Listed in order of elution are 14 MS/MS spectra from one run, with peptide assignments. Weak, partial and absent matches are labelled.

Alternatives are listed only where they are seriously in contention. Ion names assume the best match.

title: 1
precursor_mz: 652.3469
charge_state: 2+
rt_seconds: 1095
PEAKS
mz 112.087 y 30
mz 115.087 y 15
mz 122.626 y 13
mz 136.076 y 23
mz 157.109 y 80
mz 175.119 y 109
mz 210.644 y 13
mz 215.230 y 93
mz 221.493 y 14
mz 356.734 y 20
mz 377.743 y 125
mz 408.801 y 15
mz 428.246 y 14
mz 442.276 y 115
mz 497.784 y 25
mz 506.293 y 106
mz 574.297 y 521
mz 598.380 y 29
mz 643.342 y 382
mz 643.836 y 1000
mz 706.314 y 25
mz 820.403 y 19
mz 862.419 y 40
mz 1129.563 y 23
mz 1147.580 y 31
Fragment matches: 175.119 = y_1; 442.276 = y_4; 598.380 = y_5; 377.743 = y_6++; 506.293 = y_8++; 706.314 = b_5; 862.419 = b_6; 1129.563 = b_9; 157.109 = y_1-H2O; 497.784 = y_8-NH3++; 643.342 = prec-H2O++; 643.836 = prec-NH3++; 112.087 = immonium R-NH3; 136.076 = immonium Y
Proposed peptide: YEQERRPAVR (prob. 0.99)

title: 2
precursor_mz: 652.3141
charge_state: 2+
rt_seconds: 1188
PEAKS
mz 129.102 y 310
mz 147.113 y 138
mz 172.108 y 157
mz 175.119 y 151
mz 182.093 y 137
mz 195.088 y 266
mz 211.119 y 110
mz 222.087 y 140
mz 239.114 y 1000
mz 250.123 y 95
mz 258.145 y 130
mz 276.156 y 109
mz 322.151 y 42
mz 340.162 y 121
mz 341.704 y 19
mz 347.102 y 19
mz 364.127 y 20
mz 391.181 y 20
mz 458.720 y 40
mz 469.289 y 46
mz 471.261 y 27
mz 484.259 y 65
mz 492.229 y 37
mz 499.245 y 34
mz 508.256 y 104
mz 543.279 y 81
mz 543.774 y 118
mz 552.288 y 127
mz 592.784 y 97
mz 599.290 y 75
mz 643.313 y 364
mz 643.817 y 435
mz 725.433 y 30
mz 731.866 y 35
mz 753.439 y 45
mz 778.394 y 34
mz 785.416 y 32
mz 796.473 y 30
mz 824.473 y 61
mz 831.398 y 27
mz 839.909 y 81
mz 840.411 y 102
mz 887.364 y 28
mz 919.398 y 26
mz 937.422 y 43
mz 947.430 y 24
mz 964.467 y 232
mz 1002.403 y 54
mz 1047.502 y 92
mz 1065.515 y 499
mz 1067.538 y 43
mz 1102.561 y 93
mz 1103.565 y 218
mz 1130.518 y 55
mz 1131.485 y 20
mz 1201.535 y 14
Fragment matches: 147.113 = y_1; 250.123 = y_2; 964.467 = y_8; 1065.515 = y_9; 239.114 = b_2; 340.162 = b_3; 129.102 = y_1-H2O; 1047.502 = y_9-H2O; 592.784 = y_10-H2O++; 322.151 = b_3-H2O; 211.119 = a_2; 643.313 = prec-H2O++; 643.817 = prec-H2O++ M+1
Proposed peptide: THTGERPFQCK (prob. 0.99)

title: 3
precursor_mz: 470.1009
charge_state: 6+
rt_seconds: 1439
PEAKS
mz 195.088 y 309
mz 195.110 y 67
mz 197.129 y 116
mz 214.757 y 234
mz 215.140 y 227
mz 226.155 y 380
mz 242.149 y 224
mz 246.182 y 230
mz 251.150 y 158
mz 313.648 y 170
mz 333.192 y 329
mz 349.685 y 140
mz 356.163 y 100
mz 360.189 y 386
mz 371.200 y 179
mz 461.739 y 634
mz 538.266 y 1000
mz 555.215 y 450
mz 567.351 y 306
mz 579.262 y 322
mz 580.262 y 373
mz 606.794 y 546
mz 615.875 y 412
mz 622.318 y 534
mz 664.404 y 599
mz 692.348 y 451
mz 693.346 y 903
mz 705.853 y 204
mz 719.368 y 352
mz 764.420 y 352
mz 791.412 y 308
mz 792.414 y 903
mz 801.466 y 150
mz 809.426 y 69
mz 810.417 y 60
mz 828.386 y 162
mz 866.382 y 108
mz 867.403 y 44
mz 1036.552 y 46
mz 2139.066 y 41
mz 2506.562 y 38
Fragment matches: 567.351 = y_10++; 615.875 = y_11++; 664.404 = y_12++; 555.215 = b_6; 226.155 = y_2-H2O
Proposed peptide: SSHAGDVAAEKPIPKPPPAKPSRPRPK (prob. 0.60)

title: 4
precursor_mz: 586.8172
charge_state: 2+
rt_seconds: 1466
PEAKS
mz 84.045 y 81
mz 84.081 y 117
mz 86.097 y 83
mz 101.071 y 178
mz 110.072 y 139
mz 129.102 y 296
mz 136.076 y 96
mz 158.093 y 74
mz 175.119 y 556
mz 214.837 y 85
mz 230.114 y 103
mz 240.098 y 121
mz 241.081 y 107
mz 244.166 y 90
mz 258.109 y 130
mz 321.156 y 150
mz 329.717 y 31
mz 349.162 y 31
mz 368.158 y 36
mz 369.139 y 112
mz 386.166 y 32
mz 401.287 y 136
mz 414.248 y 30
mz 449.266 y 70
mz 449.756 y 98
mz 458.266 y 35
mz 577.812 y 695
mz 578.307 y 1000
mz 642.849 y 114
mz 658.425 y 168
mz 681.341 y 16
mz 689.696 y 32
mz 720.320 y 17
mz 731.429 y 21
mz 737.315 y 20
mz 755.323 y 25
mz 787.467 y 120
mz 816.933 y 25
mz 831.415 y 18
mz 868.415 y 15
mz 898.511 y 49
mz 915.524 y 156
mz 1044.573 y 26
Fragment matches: 175.119 = y_1; 401.287 = y_3; 658.425 = y_5; 329.717 = y_5++; 787.467 = y_6; 915.524 = y_7; 458.266 = y_7++; 1044.573 = y_8; 258.109 = b_2; 386.166 = b_3; 158.093 = y_1-NH3; 449.266 = y_7-H2O++; 449.756 = y_7-NH3++; 240.098 = b_2-H2O; 241.081 = b_2-NH3; 368.158 = b_3-H2O; 369.139 = b_3-NH3; 755.323 = b_6-NH3; 101.071 = a_1; 230.114 = a_2; 577.812 = prec-H2O++; 578.307 = prec-NH3++; 84.045 = immonium E-H2O; 84.081 = immonium K-NH3; 86.097 = immonium L/I
Proposed peptide: QEQEKELLR (prob. 0.99)

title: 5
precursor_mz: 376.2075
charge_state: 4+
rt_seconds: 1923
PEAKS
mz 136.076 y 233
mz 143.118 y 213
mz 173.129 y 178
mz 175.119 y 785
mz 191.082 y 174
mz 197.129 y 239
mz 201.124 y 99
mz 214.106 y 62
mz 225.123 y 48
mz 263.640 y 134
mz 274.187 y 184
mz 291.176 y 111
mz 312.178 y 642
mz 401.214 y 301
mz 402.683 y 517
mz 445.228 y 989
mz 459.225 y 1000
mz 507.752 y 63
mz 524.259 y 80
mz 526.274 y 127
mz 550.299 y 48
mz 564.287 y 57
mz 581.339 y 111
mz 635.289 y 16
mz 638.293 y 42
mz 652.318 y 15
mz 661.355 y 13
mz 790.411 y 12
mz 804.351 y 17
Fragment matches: 175.119 = y_1; 274.187 = y_2; 402.683 = b_7++; 459.225 = b_8++; 507.752 = b_9++; 173.129 = int. SI-CO; 201.124 = int. SI
Proposed peptide: DSDRRSSIPITVR (prob. 0.99)

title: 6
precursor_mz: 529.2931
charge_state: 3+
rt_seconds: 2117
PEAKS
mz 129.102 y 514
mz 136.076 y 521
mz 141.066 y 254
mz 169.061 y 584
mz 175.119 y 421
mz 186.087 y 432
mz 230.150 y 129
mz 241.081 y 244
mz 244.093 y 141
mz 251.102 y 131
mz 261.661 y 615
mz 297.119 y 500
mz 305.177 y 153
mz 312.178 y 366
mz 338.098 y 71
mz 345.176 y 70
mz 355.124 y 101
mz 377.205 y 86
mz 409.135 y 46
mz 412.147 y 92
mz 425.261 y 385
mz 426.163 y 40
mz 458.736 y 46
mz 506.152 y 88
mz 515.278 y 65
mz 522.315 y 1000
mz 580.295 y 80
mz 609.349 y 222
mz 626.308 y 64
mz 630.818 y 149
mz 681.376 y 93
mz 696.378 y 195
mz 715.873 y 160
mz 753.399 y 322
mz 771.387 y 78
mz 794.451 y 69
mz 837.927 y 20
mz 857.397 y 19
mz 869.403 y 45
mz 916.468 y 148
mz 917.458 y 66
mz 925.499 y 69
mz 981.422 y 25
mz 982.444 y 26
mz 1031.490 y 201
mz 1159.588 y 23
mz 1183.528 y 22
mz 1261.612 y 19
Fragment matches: 175.119 = y_1; 425.261 = y_3; 681.376 = y_5; 794.451 = y_6; 925.499 = y_7
Proposed peptide: KFTNAVMLQQHIR (prob. 0.90)

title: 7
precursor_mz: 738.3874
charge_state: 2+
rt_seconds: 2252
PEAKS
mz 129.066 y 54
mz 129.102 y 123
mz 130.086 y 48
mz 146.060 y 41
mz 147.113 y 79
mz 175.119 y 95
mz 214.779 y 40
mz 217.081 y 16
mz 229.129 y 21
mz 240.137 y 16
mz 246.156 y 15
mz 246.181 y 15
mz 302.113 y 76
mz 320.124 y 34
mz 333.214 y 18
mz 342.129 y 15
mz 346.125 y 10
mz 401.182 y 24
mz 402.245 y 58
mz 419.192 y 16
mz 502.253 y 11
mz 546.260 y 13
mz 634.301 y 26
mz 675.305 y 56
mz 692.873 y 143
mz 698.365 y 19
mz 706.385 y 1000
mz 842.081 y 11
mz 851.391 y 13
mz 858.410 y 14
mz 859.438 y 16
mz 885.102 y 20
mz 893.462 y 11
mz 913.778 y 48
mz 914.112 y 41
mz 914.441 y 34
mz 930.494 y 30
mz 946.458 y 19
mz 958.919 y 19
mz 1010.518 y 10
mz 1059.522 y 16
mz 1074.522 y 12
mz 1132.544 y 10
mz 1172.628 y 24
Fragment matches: 175.119 = y_1; 246.156 = y_2; 402.245 = y_4; 930.494 = y_9; 1059.522 = y_10; 1172.628 = y_11; 546.260 = b_4; 1074.522 = b_9; 229.129 = y_2-NH3; 1010.518 = b_9-CH4SO; 706.385 = prec-CH4SO++
Proposed peptide: M(ox)RLEASQLEGVAR (prob. 0.90)

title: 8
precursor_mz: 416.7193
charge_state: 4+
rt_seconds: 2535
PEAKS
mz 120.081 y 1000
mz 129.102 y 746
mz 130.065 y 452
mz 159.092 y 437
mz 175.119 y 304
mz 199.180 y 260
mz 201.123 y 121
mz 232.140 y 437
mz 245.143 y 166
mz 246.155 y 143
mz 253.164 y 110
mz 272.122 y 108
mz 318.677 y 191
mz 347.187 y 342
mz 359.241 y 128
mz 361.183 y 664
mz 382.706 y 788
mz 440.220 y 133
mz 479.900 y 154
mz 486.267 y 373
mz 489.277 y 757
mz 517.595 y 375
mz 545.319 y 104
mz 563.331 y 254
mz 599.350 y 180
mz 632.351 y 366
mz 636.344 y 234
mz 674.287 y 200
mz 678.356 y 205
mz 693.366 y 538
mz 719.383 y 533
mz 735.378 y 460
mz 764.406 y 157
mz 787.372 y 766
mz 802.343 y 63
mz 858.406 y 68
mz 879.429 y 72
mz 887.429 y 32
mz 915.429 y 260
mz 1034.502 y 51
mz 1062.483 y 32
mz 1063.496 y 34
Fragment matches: 175.119 = y_1; 232.140 = y_2; 361.183 = y_3; 489.277 = y_4; 245.143 = y_4++; 636.344 = y_5; 318.677 = y_5++; 693.366 = y_6; 347.187 = y_6++; 764.406 = y_7; 382.706 = y_7++; 879.429 = y_8; 440.220 = y_8++; 479.900 = y_12+++; 517.595 = y_13+++; 599.350 = b_5; 199.180 = a_2; 486.267 = int. IRTD; 120.081 = immonium F; 159.092 = immonium W
Proposed peptide: IIRTDWDAGFKEGR (prob. 0.99)

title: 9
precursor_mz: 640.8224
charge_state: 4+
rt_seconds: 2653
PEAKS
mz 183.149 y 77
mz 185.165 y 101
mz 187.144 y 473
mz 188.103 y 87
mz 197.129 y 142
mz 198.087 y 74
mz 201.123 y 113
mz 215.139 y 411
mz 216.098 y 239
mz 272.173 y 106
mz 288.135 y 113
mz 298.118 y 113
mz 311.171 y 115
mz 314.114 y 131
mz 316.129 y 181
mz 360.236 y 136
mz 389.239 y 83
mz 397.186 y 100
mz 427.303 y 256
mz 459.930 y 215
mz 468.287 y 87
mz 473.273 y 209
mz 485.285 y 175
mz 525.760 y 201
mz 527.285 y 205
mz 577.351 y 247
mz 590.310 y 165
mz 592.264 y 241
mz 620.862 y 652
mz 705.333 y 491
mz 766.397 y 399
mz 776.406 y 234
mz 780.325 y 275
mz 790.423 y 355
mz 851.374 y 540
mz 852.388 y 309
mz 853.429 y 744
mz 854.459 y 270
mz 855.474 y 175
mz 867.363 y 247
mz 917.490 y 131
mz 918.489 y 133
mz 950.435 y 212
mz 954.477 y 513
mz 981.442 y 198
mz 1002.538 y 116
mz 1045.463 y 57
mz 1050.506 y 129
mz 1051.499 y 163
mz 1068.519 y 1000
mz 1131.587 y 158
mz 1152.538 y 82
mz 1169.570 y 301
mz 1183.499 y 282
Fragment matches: 272.173 = y_2; 468.287 = y_4; 577.351 = y_10++; 620.862 = y_11++; 459.930 = y_12+++; 790.423 = y_14++; 527.285 = y_14+++; 590.310 = b_5; 705.333 = b_6; 981.442 = b_8; 1183.499 = b_10
Proposed peptide: FTRQGDFESDHSGYVRPLPVPR (prob. 0.90)

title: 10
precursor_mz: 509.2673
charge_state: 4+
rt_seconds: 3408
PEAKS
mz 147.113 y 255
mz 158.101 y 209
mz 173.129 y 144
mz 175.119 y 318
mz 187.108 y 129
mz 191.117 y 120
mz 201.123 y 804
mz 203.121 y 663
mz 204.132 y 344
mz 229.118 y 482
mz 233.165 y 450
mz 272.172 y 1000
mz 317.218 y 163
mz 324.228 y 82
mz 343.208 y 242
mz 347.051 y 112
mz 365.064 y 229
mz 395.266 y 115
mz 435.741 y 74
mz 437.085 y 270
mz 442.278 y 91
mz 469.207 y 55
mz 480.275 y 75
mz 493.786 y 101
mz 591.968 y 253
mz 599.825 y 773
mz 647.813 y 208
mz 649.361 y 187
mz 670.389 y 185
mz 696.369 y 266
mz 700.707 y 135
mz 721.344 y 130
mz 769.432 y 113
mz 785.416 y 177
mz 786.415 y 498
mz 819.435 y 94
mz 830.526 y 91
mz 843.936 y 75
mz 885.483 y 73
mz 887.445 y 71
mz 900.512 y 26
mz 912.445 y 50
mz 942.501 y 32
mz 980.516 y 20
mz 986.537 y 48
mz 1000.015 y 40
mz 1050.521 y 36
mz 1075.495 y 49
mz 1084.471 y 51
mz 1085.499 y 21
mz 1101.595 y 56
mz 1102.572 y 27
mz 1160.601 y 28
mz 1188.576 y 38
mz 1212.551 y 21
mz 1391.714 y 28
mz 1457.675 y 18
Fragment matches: 147.113 = y_1; 204.132 = y_2; 317.218 = y_3; 480.275 = y_4; 1391.714 = y_12; 696.369 = y_12++; 843.936 = y_15++; 887.445 = y_16++; 591.968 = y_16+++; 721.344 = b_13++; 187.108 = y_2-NH3; 233.165 = a_2
Proposed peptide: LFSGTHGPERDFPLYLGK (prob. 0.90)

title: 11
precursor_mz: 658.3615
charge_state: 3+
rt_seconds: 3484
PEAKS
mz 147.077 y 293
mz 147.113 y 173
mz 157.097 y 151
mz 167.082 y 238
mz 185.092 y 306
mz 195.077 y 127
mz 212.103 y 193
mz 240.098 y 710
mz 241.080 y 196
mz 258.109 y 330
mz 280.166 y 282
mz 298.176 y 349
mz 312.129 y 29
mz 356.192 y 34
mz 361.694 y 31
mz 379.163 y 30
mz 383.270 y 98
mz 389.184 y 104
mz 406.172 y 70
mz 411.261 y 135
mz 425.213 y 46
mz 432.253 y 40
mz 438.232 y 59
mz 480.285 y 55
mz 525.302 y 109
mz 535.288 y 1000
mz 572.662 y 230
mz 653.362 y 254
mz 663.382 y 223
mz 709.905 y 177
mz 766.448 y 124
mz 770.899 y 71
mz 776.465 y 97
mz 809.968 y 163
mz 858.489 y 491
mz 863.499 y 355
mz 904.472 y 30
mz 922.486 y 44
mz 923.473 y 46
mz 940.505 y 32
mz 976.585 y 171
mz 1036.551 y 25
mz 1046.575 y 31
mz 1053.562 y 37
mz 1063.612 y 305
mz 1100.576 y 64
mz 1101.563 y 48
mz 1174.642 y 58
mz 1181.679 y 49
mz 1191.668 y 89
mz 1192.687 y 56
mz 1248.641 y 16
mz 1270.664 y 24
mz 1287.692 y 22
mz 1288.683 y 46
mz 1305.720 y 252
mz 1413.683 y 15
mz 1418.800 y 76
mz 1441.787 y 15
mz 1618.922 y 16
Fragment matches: 147.113 = y_1; 438.232 = y_3; 535.288 = y_4; 663.382 = y_5; 776.465 = y_6; 863.499 = y_7; 432.253 = y_7++; 976.585 = y_8; 1063.612 = y_9; 1191.668 = y_10; 1305.720 = y_11; 653.362 = y_11++; 1418.800 = y_12; 709.905 = y_12++; 766.448 = y_13++; 1618.922 = y_14; 809.968 = y_14++; 858.489 = y_15++; 572.662 = y_15+++; 258.109 = b_2; 480.285 = y_8-NH3++; 1174.642 = y_10-NH3; 1288.683 = y_11-NH3; 240.098 = b_2-H2O; 241.080 = b_2-NH3; 157.097 = int. PS-CO; 167.082 = int. PS-H2O; 185.092 = int. PS; 280.166 = int. PSL-H2O; 298.176 = int. PSL; 356.192 = int. LNQ; 389.184 = int. PYQ; 411.261 = int. PSLL; 525.302 = int. PSLLN
Proposed peptide: EQPSLLNQSLSLKPYQK (prob. 0.99)

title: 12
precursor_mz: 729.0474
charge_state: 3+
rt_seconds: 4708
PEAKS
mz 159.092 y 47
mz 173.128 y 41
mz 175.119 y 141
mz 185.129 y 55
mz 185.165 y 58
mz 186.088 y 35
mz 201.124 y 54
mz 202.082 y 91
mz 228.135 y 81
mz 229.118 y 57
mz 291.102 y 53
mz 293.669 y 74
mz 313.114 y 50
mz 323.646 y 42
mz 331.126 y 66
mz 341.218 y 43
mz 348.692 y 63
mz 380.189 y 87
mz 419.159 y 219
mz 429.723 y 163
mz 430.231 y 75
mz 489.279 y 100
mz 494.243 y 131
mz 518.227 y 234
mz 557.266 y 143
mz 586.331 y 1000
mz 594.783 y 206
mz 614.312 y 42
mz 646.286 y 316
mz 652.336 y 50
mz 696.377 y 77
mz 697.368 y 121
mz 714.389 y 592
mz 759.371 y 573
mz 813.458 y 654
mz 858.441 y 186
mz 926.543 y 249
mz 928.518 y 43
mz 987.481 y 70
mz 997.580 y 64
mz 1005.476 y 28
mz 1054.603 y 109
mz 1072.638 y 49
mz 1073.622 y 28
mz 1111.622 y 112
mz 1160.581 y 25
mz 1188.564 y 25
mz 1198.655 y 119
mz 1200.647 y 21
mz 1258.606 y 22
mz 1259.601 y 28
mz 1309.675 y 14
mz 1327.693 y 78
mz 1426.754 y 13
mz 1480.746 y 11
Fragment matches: 175.119 = y_1; 1327.693 = y_11; 1426.754 = y_12; 646.286 = b_6; 759.371 = b_7; 858.441 = b_8; 1309.675 = y_11-H2O; 1188.564 = b_11-NH3
Proposed peptide: M(ox)NTSPVLVTVM(ox)LLFMLGMR (prob. 0.40); or M(ox)NTSPVLVTVMLLFM(ox)LGMR (prob. 0.15)
The doubt is over which residue is modified.

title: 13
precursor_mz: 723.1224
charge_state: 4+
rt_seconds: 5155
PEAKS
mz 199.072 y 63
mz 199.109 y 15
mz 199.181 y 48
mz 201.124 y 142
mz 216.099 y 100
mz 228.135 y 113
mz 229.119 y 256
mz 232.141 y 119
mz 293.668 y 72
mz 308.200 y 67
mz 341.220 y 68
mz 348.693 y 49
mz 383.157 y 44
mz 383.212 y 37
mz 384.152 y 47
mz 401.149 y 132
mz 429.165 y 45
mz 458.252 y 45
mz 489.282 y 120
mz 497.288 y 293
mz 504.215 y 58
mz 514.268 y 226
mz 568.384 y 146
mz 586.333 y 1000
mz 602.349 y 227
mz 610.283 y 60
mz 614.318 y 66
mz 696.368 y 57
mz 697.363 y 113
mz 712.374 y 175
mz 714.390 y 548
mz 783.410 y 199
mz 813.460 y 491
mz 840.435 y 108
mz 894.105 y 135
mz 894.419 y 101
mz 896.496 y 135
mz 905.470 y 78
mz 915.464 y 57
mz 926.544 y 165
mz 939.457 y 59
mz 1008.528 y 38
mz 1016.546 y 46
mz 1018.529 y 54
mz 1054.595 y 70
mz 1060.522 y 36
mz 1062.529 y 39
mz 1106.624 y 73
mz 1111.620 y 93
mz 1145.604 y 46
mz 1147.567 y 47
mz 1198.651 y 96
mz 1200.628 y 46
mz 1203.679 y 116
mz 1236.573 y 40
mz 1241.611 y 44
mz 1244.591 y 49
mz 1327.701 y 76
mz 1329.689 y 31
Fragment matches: 497.288 = y_4; 712.374 = y_6; 783.410 = y_7; 896.496 = y_8; 1106.624 = y_10; 1203.679 = y_11; 602.349 = y_11++; 696.368 = y_13++; 905.470 = y_17++; 229.119 = b_2; 201.124 = a_2
Proposed peptide: VEVPGTFVGPPSM(ox)PSGMPPLLASQPQPR (prob. 0.45); or VEVPGTFVGPPSMPSGM(ox)PPLLASQPQPR (prob. 0.40)
The doubt is over which residue is modified.

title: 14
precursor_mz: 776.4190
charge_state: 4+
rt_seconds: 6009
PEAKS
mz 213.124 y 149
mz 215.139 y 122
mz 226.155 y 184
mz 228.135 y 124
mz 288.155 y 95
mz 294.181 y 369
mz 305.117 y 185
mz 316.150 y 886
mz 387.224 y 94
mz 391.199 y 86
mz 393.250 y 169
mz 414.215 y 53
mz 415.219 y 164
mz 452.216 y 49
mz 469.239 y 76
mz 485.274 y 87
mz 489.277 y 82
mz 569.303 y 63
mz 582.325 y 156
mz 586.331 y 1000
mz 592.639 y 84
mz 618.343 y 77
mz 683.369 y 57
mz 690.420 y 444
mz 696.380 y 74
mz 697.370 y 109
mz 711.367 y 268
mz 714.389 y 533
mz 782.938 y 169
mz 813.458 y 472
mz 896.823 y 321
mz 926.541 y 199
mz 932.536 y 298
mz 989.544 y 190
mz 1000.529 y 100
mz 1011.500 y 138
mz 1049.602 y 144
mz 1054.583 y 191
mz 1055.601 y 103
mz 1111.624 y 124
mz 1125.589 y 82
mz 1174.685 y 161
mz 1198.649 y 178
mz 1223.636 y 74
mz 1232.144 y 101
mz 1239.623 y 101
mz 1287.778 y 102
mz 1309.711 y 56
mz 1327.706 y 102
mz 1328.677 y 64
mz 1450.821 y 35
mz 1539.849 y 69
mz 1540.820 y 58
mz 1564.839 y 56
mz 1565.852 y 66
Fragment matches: 294.181 = y_2; 393.250 = y_3; 690.420 = y_6; 932.536 = y_8; 1174.685 = y_10; 1287.778 = y_11; 1450.821 = y_12; 782.938 = y_13++; 989.544 = y_16++; 1232.144 = y_20++; 896.823 = y_22+++; 316.150 = b_3; 415.219 = b_4; 1125.589 = b_10; 1239.623 = b_11; 1223.636 = y_20-NH3++; 288.155 = a_3; 387.224 = a_4; 391.199 = int. LNY; 414.215 = int. NWL; 469.239 = int. PKEN; 485.274 = int. KENL; 582.325 = int. PKENL; 711.367 = int. PKENLE
Proposed peptide: SDLVPKENLENWLNYLNKELPTVVFK (prob. 0.99)

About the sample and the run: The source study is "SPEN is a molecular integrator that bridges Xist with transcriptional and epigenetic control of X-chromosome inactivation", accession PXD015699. This one is from Mus musculus. Recorded for this sample: material: nuclear extract; extract: GFP-trap immunoprecipitate. For digestion, trypsin was used. The measurements used Q Exactive HF-X as the mass spectrometer and HCD for fragmentation.